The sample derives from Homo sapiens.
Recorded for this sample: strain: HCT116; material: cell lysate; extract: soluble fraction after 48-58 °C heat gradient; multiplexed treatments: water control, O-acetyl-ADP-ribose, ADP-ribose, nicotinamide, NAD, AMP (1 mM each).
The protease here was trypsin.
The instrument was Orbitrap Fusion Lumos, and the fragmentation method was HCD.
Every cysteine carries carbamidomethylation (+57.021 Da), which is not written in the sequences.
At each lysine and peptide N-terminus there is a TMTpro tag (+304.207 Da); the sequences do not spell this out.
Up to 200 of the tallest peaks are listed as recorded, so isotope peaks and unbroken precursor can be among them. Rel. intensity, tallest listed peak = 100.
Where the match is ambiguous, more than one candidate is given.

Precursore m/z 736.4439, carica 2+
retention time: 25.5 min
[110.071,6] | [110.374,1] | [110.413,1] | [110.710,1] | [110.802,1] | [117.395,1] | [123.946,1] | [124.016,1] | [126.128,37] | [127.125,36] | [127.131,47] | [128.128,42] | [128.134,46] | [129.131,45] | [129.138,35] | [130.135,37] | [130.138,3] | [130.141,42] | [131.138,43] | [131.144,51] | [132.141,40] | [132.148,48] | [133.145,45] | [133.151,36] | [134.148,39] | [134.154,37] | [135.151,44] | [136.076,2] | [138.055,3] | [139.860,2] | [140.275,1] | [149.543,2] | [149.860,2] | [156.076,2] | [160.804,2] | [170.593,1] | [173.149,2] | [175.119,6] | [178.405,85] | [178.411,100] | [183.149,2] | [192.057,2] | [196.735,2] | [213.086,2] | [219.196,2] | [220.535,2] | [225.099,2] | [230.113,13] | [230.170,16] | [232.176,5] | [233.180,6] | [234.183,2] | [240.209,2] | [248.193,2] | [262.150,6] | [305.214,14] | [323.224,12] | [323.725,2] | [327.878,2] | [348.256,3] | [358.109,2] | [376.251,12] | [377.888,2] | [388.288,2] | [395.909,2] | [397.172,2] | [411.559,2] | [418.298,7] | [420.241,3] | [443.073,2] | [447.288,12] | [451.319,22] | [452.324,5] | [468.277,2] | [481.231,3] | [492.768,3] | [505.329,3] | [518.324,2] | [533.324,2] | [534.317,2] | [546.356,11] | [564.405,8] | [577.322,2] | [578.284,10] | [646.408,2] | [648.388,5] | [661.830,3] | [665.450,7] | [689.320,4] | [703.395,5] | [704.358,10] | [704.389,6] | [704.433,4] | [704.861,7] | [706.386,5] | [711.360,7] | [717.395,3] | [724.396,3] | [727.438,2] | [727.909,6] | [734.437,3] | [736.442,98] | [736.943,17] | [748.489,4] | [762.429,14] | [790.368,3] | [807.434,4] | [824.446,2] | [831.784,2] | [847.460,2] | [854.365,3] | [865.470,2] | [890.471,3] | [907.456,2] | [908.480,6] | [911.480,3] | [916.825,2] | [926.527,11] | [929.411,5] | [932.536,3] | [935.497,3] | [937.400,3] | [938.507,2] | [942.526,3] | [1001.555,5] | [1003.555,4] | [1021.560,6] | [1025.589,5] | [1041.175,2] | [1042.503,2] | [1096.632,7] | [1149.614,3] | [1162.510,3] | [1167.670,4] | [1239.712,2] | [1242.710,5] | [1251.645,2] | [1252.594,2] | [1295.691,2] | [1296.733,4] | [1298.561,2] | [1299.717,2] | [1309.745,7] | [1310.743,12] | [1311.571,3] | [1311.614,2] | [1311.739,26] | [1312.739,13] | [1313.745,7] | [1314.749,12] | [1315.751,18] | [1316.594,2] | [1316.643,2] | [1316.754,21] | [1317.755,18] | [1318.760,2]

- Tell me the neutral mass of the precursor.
  Result 1470.873 Da; calc: (m/z − 1.00728) × 2.

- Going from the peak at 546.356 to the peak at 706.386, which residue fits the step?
  The match is cysteine (C) with carbamidomethylation: gap 160.030, residue mass 160.031.

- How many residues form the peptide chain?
  A total of 8 residues.

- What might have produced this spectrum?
  AAVCTTLK
Estimated probability: 99%
Also possible: nothing close

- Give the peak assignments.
  reporter ion = 126.128, reporter ion = 127.125, reporter ion = 127.131, reporter ion = 128.128, reporter ion = 128.134, reporter ion = 129.131, reporter ion = 129.138, reporter ion = 130.135, reporter ion = 130.138, reporter ion = 130.141, reporter ion = 131.138, reporter ion = 131.144, reporter ion = 132.141, reporter ion = 132.148, reporter ion = 133.145, reporter ion = 133.151, reporter ion = 134.148, reporter ion = 134.154, reporter ion = 135.151, tag ion = 305.214, a1 = 348.256, b1 = 376.251, b2 = 447.288, y1 = 451.319, y1 13C = 452.324, b3 = 546.356, y2 = 564.405, y3 = 665.450, b4 = 706.386, precursor-H2O++ = 727.438, precursor++ = 736.442, precursor++ 13C = 736.943, y4-H2O = 748.489, b5 = 807.434, b6-H2O = 890.471, b6 = 908.480, y5 = 926.527, b7-H2O = 1003.555, b7 = 1021.560, y6 = 1025.589, y7 = 1096.632

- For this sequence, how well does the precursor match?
  Compared with the calculated m/z (736.4435), the error amounts to +0.5 ppm.

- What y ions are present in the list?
  y1, y2, y3, y5, y6 and y7.

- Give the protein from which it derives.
  Phospholipid-transporting ATPase IG (ATP11C, Q8NB49), residues 306 to 313.